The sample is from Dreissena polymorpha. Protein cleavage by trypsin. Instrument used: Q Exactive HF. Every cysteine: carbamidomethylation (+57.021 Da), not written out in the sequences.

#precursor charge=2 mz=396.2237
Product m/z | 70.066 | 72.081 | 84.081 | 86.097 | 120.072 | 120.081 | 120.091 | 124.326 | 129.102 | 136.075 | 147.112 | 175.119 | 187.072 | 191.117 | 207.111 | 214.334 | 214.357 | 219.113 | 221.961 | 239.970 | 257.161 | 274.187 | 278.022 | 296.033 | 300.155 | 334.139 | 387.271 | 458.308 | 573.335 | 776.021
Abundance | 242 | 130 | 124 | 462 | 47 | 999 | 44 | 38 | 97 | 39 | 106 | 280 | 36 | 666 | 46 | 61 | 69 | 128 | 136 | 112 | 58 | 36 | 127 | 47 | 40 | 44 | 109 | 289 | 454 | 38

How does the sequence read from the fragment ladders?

Precursor m/z 396.2237 at 2+ works out to 790.433 Da neutral mass.

y ions: C-terminus first, starting mass water plus a proton (19.018):
y1 175.119: +156.101 = R
y2 274.187: +99.068 = V
y3 387.271: +113.084 = L/I
y4 458.308: +71.037 = A
y5 573.335: +115.027 = D
Subtract the last y ion from the whole peptide (MH+): 218.11 = a gap, perhaps A + F

b ladder as read from the N-terminus, with a proton (1.007) as the base:
b2 219.113: +218.106 = a gap, perhaps A + F
b3 334.139: +115.026 = D

Reading, N- to C-terminus: [218.106]DALVR (unresolved stretches are given as masses). Mass does not tell L from I, so L stands for either.

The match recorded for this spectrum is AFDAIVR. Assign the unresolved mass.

- AF: calculated 218.106, observed 218.106
Peptide mass: 790.434 Da (calculated).

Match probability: 98%
Fragment ions:
175.119 → y(1) +R
274.187 → y(2) +V
387.271 → y(3) +I
458.308 → y(4) +A
573.335 → y(5) +D
219.113 → b(2) +AF
334.139 → b(3) +D
257.161 → y(2)-NH3
191.117 → a(2)
187.072 → DA internal
300.155 → DAI internal
72.081 → imm(V)
86.097 → imm(L/I)
120.081 → imm(F)